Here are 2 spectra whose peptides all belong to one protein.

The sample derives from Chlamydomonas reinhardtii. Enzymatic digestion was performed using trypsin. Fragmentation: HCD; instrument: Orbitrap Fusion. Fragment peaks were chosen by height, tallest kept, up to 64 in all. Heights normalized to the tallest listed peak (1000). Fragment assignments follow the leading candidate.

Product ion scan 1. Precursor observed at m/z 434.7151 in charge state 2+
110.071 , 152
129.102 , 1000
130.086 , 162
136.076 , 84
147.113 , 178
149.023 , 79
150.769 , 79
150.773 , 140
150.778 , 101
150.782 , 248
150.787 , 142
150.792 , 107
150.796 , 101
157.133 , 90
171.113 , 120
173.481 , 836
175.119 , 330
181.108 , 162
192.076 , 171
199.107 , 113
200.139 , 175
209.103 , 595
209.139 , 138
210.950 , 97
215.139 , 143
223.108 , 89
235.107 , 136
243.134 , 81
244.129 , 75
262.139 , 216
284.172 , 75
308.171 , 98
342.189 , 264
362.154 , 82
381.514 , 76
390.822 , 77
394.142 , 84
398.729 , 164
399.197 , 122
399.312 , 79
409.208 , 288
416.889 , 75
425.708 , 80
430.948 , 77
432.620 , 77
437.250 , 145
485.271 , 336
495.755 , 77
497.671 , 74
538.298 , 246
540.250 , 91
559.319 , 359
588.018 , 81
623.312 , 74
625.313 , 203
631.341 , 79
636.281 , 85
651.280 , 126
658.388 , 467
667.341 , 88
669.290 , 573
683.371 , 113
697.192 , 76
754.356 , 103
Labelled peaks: y1-H2O (129.102) | y1-NH3 (130.086) | y1 (147.113) | b2 (200.139) | y2-H2O (244.129) | y2 (262.139) | y6++ (399.197) | y3 (409.208) | precursor-H2O++ (425.708) | y4 (540.250) | y5-H2O (651.280) | y5 (669.290)
What it could be:
* AKEMFDK | 99%

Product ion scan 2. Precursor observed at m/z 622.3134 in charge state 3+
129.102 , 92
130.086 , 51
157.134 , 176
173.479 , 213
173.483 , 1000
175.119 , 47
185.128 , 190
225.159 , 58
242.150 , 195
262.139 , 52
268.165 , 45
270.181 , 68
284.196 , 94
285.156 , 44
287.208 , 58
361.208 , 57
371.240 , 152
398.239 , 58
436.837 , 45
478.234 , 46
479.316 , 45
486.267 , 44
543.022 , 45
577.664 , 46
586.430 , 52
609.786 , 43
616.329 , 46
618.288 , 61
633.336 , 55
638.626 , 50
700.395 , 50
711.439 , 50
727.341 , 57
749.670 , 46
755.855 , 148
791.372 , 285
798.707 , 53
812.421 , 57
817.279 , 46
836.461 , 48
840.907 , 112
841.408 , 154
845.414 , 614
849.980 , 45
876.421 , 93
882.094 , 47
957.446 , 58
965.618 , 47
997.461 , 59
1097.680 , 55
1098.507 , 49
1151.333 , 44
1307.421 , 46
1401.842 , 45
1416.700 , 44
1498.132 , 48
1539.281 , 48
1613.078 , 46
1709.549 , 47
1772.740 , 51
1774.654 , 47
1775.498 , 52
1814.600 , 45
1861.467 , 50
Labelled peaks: y1-H2O (129.102) | y1-NH3 (130.086) | a2 (157.134) | b2 (185.128) | int. AVA (242.150) | y2 (262.139) | int. PAV (268.165) | b3 (284.196) | y3 (361.208) | y6 (616.329) | y11++ (618.288) | y13++ (727.341) | y14++ (755.855) | y15++ (791.372) | y16++ (840.907) | y16++ 13C (841.408) | y17++ (876.421) | y9 (997.461) | y10 (1098.507)
What it could be:
* LAVAGAFHTSYMSPAVDK | 99%
Probably co-isolated: GVIQPDFDPVR [z=2] - y1 (175.119) | b3 (270.181) | y3 (371.240) | b4 (398.239) | y4 (486.267) | y5 (633.336) | y7 (845.414)

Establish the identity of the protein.
Malonyl-CoA:ACP transacylase (MAT) domain-containing protein (CHLRE_14g621650v5, A0A2K3CY26).

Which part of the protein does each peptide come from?
AKEMFDK (71-77), LAVAGAFHTSYMSPAVDK (244-261).

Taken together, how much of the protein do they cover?
In residues: 25 of 349, or 7%.